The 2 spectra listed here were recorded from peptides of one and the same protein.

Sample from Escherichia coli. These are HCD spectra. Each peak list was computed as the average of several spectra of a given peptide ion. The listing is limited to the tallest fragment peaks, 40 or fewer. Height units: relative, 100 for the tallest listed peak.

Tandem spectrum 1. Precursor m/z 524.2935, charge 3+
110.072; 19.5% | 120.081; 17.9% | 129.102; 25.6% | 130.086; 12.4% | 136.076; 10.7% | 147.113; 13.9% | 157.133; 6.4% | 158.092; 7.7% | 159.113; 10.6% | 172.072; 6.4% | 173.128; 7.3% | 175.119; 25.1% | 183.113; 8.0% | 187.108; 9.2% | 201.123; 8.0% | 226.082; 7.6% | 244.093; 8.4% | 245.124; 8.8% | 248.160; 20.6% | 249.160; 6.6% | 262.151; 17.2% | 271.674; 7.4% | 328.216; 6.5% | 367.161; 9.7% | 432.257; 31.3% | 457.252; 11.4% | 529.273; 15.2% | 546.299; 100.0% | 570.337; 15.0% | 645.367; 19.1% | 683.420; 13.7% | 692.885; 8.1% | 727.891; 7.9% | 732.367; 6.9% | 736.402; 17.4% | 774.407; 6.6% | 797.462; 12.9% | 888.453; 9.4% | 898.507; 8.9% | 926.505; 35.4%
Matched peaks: [(158.092, "y1-NH3"), (159.113, "a2"), (172.072, "int NG"), (173.128, "int IS-CO"), (175.119, "y1"), (183.113, "int IS-H2O"), (187.108, "b2"), (201.123, "int IS"), (226.082, "int NE-H2O"), (244.093, "int NE"), (245.124, "y2-NH3"), (262.151, "y2"), (432.257, "y4"), (457.252, "b4"), (529.273, "y5-NH3"), (546.299, "y5"), (570.337, "b5"), (645.367, "y6"), (683.420, "b6"), (692.885, "y12^2"), (727.891, "y13-NH3^2"), (736.402, "y13^2"), (774.407, "y7"), (797.462, "b7"), (888.453, "y8"), (898.507, "a8"), (926.505, "b8")]
Candidate peptides:
- VSNRIINEVNGISR [99%]

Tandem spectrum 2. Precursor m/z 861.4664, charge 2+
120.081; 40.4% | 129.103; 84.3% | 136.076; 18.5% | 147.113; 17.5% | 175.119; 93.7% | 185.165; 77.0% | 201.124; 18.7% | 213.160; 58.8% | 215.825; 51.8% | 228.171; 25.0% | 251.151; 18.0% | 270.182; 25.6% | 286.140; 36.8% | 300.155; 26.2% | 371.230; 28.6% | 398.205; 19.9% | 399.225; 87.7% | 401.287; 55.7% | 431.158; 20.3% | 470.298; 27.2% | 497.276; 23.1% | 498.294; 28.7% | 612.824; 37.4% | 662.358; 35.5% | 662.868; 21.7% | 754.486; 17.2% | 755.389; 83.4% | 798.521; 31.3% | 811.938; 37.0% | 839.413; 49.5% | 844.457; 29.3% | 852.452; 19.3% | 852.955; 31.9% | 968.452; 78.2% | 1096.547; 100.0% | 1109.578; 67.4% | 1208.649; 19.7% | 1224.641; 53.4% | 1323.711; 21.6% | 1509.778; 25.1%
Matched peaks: [(136.076, "imm(Y)"), (175.119, "y1"), (185.165, "a2"), (213.160, "b2"), (228.171, "int VK"), (270.182, "b3"), (286.140, "int GEV"), (300.155, "int LGE"), (371.230, "a4"), (399.225, "b4"), (401.287, "y3"), (470.298, "a5"), (498.294, "b5"), (612.824, "y9^2"), (662.358, "y10^2"), (662.868, "y10^2+i"), (754.486, "b7"), (755.389, "y12^2"), (811.938, "y13^2"), (839.413, "y6"), (852.955, "parent-NH3^2"), (968.452, "y7"), (1096.547, "y8"), (1224.641, "y9"), (1323.711, "y10"), (1509.778, "y12")]
Candidate peptides:
- VLGEVKKEYC[+57.0215]DLLR [99%]

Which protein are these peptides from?
GMP synthase [glutamine-hydrolyzing] (guaA, P04079).

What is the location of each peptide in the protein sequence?
VLGEVKKEYCDLLR (412-425), VSNRIINEVNGISR (496-509).

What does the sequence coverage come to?
Sequence coverage is 5% (28 of 525 residues).